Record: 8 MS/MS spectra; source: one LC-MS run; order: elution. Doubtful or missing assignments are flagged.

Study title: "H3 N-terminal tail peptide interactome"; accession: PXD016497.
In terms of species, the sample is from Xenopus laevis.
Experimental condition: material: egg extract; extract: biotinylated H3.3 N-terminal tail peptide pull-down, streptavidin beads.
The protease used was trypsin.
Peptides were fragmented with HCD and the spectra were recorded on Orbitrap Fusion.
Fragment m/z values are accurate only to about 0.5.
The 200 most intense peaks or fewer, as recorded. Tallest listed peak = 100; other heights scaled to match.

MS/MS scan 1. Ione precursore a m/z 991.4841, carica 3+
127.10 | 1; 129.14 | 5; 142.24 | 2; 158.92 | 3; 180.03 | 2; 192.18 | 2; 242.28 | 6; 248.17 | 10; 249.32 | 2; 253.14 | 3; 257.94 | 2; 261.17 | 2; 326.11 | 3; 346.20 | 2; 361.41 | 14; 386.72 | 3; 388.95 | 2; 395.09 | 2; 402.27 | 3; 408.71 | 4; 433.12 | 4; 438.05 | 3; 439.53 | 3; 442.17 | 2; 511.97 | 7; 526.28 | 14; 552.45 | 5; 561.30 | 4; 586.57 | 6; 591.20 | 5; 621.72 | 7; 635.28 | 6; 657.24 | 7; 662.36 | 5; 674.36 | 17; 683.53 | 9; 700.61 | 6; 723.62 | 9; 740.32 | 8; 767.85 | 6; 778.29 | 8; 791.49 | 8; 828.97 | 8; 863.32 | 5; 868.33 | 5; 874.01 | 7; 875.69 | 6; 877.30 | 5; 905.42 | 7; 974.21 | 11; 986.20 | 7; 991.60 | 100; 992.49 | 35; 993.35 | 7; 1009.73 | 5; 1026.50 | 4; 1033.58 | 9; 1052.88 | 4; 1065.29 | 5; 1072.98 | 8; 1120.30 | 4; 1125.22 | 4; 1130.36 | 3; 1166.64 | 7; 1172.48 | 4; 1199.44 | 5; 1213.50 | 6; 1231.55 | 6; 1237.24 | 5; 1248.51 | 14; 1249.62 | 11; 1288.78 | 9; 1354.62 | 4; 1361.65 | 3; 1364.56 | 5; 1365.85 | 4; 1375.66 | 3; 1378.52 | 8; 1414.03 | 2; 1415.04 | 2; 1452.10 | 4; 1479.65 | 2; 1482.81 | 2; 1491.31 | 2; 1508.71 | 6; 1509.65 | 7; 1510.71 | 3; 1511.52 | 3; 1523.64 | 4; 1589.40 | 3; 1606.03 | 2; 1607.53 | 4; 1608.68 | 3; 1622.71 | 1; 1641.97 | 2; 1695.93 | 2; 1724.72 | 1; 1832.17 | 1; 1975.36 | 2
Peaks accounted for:
ion	m/z
y1-H2O	129.14
b2	242.28
y2	248.17
y3	361.41
b8++	442.17
b10-H3PO4++	511.97
b4	526.28
y5	561.30
b12-H3PO4++	591.20
y6	662.36
b13++	683.53
b16++	863.32
y9	1033.58
y11	1248.51
y11 13C	1249.62
b26-H3PO4++	1364.56
b26++	1414.03
y13	1508.71
y13 13C	1509.65
b16	1724.72
Rank 1: LQRKPSTAS[Phospho]ASASVMESQENQTSILTK
Match confidence: less likely, 30%
Alternative assignments: LQRKPS[Phospho]TASASASVMESQENQTSILTK [less likely, 25%]; LQRKPST[Phospho]ASASASVMESQENQTSILTK [less likely, 25%]; LQRKPSTASAS[Phospho]ASVMESQENQTSILTK [less likely, 10%]

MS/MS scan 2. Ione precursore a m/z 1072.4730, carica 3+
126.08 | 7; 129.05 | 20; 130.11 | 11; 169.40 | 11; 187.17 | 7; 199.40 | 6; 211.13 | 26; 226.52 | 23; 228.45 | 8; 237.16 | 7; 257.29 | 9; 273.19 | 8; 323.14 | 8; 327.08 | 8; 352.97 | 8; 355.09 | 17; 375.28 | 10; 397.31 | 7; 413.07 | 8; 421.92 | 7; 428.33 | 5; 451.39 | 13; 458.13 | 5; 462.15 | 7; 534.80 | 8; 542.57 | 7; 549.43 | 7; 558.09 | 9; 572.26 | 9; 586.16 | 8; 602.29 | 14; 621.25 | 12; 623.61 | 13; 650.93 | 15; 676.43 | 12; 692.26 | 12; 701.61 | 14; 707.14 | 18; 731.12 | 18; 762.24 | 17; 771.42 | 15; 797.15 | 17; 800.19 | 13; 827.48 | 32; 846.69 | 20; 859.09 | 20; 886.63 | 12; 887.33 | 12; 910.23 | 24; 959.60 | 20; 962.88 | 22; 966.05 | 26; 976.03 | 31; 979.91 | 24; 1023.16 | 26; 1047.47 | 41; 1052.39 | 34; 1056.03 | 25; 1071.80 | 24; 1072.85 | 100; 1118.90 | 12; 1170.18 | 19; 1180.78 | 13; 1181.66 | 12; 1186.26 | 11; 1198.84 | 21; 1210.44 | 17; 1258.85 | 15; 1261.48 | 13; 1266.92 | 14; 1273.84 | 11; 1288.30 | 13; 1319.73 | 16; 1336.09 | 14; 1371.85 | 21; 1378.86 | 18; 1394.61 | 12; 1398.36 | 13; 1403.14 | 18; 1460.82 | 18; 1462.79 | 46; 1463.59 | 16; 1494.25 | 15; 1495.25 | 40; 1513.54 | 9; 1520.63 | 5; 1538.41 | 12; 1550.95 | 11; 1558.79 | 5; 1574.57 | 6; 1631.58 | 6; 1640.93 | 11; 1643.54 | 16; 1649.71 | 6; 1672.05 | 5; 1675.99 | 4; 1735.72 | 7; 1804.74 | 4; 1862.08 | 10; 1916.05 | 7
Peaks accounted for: no assignments
Rank 1: unidentified

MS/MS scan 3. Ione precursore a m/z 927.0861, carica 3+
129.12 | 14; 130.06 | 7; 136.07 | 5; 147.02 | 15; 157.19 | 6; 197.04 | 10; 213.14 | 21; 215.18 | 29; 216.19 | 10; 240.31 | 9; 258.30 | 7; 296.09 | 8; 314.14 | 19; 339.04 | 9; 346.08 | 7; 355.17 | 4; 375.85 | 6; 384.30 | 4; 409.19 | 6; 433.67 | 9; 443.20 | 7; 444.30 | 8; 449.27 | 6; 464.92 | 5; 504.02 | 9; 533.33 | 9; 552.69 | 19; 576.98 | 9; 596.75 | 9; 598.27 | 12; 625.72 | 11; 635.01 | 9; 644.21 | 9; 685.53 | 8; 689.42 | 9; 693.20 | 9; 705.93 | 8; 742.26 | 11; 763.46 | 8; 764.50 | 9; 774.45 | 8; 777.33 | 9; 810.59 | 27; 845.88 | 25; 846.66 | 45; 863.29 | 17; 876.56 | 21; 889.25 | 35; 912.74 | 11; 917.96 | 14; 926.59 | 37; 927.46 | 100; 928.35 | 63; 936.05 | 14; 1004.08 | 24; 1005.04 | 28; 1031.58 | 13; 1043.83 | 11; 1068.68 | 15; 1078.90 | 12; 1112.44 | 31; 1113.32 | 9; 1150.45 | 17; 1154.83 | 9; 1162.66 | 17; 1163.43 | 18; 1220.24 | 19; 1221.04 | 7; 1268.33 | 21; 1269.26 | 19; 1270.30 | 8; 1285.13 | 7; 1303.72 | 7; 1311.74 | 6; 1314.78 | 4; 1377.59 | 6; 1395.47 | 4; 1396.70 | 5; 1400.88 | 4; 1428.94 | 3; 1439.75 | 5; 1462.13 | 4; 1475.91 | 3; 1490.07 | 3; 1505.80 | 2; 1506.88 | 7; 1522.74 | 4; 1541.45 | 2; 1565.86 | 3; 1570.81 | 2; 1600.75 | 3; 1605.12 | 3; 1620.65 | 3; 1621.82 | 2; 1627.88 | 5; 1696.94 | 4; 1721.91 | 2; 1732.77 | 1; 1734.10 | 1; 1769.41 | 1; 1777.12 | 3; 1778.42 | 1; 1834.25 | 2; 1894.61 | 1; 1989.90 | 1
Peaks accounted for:
ion	m/z
y1-H2O	129.12
y1	147.02
a2	215.18
y14++	810.59
y7	876.56
y16++	889.25
y18++	1004.08
y19++	1068.68
y20++	1112.44
y21++	1162.66
y22++	1220.24
y23++	1268.33
y13	1505.80
y14	1620.65
y14 13C	1621.82
y18-NH3	1989.90
Rank 1: ELPDTSETEGVDEGNSEIRDLSEEK with an M+1 precursor
Match confidence: highly likely, 85%
Alternative assignments: anything else [less likely, 15%]
Intensity explained: 23%; Bond coverage: 11 of 24; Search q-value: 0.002; From protein: Opioid growth factor receptor-like protein 1 (LOC108702031, A0A1L8ET41); Residues the ladder does not order: E1-L2, T8-E9, G10-V11, E13-I18, R19-E24

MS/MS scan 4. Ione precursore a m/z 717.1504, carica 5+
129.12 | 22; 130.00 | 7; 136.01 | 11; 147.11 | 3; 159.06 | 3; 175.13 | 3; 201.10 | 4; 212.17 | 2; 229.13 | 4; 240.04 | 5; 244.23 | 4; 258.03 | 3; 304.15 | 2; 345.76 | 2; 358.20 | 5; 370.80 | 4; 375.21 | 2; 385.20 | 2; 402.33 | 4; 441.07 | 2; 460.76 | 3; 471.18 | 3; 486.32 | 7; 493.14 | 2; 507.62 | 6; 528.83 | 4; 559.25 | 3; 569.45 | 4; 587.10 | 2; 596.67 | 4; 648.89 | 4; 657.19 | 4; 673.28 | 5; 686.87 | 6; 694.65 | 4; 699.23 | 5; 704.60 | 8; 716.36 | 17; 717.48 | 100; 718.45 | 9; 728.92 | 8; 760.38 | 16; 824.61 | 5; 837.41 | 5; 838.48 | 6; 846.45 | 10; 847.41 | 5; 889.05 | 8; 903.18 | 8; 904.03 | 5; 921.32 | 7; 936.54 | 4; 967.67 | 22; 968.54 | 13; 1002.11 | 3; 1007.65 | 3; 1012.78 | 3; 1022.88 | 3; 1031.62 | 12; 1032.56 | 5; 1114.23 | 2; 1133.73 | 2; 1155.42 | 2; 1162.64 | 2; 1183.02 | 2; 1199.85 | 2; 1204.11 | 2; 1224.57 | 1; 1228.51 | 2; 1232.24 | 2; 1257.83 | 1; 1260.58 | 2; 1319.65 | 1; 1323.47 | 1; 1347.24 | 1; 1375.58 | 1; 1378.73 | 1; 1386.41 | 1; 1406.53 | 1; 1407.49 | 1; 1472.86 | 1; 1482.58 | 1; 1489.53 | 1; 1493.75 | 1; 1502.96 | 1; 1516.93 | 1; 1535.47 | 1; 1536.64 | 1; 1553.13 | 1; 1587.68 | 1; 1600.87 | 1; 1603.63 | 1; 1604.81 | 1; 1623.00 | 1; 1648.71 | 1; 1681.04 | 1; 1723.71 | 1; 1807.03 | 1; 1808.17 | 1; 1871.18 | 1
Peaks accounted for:
ion	m/z
Imm-Y	136.01
y1	175.13
a2	201.10
b2	229.13
y2-H2O	304.15
b3	385.20
b11++	657.19
y12++	760.38
y13++	824.61
b14-H2O++	837.41
b14++	846.45
y14++	889.05
b15++	903.18
y7	936.54
b16++	967.67
b25+++	1002.11
b17++	1031.62
y9	1162.64
y19-H2O++	1183.02
b21-H2O++	1257.83
b22++	1323.47
b13	1604.81
Rank 1: EVRPNIMDRSNEYSIEKPMEILDQDKQM[Oxidation]R with an M+1 precursor
Match confidence: highly likely, 95%
Intensity explained: 27%; Bond coverage: 12 of 28; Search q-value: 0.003; Residues the ladder does not order: E1-V2, P4-N11, E12-Y13, P18-E20, D23-D25, K26-M28

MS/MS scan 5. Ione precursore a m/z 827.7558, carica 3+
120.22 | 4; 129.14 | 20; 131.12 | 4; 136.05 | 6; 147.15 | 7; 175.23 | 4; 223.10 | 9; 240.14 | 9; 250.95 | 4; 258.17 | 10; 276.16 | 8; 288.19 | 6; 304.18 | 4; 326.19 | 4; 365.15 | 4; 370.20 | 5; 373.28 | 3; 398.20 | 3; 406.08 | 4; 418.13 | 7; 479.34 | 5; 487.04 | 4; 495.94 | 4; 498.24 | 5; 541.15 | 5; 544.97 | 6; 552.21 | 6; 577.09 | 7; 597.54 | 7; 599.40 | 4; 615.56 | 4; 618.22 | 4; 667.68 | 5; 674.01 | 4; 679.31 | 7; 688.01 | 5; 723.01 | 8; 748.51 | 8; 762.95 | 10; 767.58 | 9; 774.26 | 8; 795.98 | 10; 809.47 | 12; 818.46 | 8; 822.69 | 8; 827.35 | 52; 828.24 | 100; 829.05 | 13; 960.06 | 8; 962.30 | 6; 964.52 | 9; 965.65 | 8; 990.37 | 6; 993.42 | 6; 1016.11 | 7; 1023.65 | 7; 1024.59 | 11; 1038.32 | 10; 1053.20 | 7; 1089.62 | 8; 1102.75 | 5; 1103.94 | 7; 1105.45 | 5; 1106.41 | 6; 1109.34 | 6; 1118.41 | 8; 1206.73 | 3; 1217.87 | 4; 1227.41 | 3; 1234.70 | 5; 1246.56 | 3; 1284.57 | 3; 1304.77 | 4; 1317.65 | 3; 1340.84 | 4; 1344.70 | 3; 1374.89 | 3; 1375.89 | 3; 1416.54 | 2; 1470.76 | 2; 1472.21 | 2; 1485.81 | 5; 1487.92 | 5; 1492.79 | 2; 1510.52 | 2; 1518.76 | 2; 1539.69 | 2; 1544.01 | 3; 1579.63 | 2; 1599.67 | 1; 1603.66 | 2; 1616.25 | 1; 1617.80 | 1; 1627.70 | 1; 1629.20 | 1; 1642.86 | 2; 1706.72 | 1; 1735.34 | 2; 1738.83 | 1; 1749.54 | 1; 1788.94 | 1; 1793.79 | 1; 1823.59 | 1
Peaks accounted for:
ion	m/z
Imm-F	120.22
y1-H2O	129.14
a2	131.12
y1	147.15
y2	276.16
b3-H2O	288.19
y8++	495.94
b10-H2O++	544.97
b11++	618.22
y11++	688.01
y8	990.37
b9	993.42
y17++	1023.65
b18++	1038.32
b10	1106.41
y9	1118.41
b11	1234.70
y10	1246.56
b12-H2O	1344.70
y11	1374.89
y11 13C	1375.89
y12-NH3	1470.76
y12	1487.92
b14	1603.66
y15	1788.94
Rank 1: ASFEKEITSLQQQLQSKEEEK with an M+1 precursor
Match confidence: almost certain, 99%
Intensity explained: 21%; Bond coverage: 11 of 20; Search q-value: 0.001; Residues the ladder does not order: A1-E4, K5-E6, I7-S9, Q15-E18

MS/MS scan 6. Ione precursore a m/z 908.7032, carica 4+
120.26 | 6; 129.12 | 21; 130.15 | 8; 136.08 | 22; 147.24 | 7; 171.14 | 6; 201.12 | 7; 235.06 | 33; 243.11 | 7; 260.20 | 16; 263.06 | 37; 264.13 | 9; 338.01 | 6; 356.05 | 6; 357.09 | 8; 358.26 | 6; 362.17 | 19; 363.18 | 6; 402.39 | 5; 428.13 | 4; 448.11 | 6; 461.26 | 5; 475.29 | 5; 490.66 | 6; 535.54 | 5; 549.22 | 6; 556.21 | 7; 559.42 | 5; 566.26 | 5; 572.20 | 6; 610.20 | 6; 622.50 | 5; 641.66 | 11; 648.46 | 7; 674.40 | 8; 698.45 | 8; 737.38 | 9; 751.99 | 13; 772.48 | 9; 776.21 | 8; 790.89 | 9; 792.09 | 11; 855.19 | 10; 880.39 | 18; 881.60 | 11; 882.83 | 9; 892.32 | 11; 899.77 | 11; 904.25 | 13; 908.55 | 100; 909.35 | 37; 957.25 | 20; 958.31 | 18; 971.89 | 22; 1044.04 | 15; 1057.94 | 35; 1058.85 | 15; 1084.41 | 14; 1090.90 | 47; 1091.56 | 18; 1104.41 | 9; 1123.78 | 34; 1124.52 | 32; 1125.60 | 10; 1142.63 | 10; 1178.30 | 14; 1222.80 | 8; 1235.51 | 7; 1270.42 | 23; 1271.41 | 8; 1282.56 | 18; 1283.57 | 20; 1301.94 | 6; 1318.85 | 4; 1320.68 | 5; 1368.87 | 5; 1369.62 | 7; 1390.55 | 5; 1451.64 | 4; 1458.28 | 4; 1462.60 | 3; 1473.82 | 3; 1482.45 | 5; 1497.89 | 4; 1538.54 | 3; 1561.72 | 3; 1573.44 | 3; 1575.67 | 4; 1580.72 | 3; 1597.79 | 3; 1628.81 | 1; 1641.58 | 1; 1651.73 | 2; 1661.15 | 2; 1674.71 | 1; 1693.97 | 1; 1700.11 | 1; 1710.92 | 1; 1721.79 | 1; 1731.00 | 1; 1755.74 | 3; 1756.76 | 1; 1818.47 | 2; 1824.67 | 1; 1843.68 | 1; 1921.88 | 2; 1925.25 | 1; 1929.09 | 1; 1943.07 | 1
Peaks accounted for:
ion	m/z
y1-H2O	129.12
Imm-Y	136.08
a2	235.06
y2-NH3	243.11
y2	260.20
b2	263.06
b3	362.17
b3 13C	363.18
b4	461.26
b5-H2O	572.20
b16+++ or y12++	641.66
y6	674.40
b7	776.21
b13++	790.89
y16++	855.19
b23+++	892.32
parent-H2O++++	904.25
y9	957.25
y26+++	971.89
y20++	1091.56
y30+++	1123.78
b30+++	1124.52
y12	1282.56
b13	1580.72
b29++	1628.81
b14	1693.97
b16	1921.88
Rank 1: VYVVEEGMEREKMIEVLGEKPDLPEGPSDDLK with an M+1 precursor
Match confidence: about even, 50%
Alternative assignments: VYVVEEGMEREKMIEVLGEKPDLPEGPSDDIK with an M+1 precursor [about even, 50%]

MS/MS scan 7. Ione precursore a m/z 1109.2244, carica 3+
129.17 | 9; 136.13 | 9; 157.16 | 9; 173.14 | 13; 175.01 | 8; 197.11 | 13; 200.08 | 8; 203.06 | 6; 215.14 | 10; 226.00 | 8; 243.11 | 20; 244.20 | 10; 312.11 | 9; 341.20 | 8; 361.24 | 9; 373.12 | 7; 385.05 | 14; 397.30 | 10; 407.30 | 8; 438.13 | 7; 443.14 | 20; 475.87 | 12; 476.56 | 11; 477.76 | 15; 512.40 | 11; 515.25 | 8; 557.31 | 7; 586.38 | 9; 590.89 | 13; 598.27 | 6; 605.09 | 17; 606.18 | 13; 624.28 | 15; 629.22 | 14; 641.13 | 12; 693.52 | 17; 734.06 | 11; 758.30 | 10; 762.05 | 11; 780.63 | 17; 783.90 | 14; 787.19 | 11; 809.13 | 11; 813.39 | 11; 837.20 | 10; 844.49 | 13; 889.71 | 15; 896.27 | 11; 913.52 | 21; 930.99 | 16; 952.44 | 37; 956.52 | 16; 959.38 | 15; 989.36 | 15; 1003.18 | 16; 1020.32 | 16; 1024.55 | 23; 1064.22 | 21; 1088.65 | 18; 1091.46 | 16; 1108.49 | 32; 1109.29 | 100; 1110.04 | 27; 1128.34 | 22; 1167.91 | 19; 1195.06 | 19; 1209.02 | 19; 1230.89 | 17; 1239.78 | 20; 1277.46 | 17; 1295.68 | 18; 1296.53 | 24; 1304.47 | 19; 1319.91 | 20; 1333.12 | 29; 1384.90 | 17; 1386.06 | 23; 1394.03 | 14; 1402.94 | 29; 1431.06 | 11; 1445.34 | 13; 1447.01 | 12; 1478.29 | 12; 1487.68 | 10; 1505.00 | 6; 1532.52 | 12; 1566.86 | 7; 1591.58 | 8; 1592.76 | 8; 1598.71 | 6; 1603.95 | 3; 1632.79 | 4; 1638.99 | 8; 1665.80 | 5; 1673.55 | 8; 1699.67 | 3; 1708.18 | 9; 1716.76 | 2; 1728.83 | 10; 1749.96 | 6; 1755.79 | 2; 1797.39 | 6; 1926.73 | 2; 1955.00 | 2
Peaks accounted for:
ion	m/z
Imm-Y	136.13
y3++	173.14
y1	175.01
a2 or y2-NH3	215.14
b2-NH3	226.00
b2	243.11
b4	443.14
y10++	590.89
y8	952.44
y17++	989.36
y11	1277.46
b22++ or y22++	1304.47
y23++	1386.06
Rank 1: IEEALYQYQPIHIETYGPQ[Deamidated]VPHIEMLGR
Match confidence: more likely than not, 80%
Alternative assignments: IEEALYQ[Deamidated]YQPIHIETYGPQVPHIEMLGR [less likely, 5%]; anything else [less likely, 15%]
From protein: CDK-activating kinase assembly factor MAT1 (mnat1, P51951)

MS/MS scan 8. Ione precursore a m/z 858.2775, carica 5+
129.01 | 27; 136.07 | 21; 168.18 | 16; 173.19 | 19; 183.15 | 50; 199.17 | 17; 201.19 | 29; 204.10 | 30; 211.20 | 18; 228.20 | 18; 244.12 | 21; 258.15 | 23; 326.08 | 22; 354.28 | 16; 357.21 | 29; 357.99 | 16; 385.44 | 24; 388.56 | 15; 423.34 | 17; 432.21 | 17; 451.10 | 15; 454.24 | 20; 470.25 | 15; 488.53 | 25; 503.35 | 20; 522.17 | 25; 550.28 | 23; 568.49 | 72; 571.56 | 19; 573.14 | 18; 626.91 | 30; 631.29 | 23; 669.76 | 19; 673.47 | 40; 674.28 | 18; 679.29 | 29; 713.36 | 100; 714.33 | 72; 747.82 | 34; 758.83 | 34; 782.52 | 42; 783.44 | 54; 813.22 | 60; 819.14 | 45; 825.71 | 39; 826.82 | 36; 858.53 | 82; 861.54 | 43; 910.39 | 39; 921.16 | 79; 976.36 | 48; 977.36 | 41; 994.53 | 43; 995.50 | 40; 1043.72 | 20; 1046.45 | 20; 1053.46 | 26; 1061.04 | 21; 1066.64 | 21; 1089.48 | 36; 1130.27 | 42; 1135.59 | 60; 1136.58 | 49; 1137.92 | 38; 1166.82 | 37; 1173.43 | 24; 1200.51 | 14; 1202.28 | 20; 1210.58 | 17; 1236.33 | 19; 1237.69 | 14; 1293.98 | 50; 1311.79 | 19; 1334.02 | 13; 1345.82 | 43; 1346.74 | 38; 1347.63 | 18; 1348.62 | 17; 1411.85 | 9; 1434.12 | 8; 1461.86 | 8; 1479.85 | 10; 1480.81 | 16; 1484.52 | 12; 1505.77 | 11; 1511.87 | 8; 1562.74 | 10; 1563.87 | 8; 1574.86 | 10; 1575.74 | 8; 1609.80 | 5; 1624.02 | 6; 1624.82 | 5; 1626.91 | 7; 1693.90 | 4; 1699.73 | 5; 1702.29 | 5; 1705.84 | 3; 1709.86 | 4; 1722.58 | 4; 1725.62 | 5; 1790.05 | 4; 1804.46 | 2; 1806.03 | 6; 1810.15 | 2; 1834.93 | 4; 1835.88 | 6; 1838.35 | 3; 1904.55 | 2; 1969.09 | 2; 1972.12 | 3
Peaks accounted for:
ion	m/z
y1-H2O	129.01
y2-NH3	258.15
b4	451.10
b8++	454.24
b5	550.28
y11++	568.49
y13++	673.47
b6	679.29
y7	782.52
y8	910.39
b9-H2O	976.36
b9	994.53
b20++	1066.64
b10-H2O	1089.48
y11	1135.59
y11 13C	1136.58
y13	1345.82
y13 13C	1346.74
y34++	1804.46
Rank 1: NAQHVEVESIPLPDLPHAPSNILIQDIPLPGAQPPSILKK with an M+1 precursor
Match confidence: highly likely, 90%
Intensity explained: 25%; Bond coverage: 10 of 39; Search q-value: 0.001; Residues the ladder does not order: N1-H4, V7-E8, I10-S20, N21-I27, P28-L29, P30-A32, P34-K40